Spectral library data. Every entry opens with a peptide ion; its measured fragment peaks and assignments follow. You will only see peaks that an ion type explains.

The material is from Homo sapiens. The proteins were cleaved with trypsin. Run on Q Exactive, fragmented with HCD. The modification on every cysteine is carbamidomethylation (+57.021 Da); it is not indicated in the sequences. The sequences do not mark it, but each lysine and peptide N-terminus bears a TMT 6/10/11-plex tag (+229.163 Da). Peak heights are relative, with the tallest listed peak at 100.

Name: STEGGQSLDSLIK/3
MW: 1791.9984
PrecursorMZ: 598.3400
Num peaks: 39
173.128 17 int SL-CO
186.087 3 int GQ
201.123 8 int SL
203.066 5 int DS
229.118 4 int LD
230.170 23 whole tag
243.109 1 int GGQ
289.207 1 a_1
298.139 6 int SLD-H2O
316.150 9 int SLD
317.202 5 b_1
359.249 1 y_1-NH3
376.276 77 y_1
400.239 1 b_2-H2O
418.250 8 b_2
489.360 100 y_2
519.298 5 a_3
547.292 31 b_3
586.304 3 b_4-H2O
602.444 15 y_3
604.314 21 b_4
633.342 3 a_5
643.325 3 b_5-H2O
661.335 34 b_5
689.476 22 y_4
761.399 12 a_6
771.382 1 b_6-H2O
786.490 5 y_5-H2O
789.394 35 b_6
804.502 22 y_5
848.431 6 a_7
858.415 27 b_7-H2O
876.426 28 b_7
971.495 1 b_8-H2O
989.505 5 b_8
1004.625 1 y_7
1104.537 8 b_9
1173.557 13 b_10-H2O
1191.564 4 b_10
Certainty: very high, 99%

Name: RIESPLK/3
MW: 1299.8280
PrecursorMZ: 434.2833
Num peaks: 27
157.097 2 int SP-CO
185.091 2 int SP
193.639 19 b_1++
230.170 51 whole tag
250.181 2 b_2++
293.710 17 y_3++
314.703 41 b_3++
349.212 4 b_4-H2O++
358.219 14 b_4++
376.276 100 y_1
386.271 5 b_1
397.739 3 b_5-H2O++
406.744 14 b_5++
428.281 10 precursor-H2O+++
454.282 2 b_6-H2O++
482.329 28 b_2-NH3
489.360 50 y_2
586.413 45 y_3
611.371 38 b_3-NH3
628.399 8 b_3
673.444 18 y_4
687.435 3 a_4
697.413 3 b_4-H2O
698.404 31 b_4-NH3
715.429 3 b_4
897.571 10 a_6
925.568 4 b_6
Certainty: very high, 98%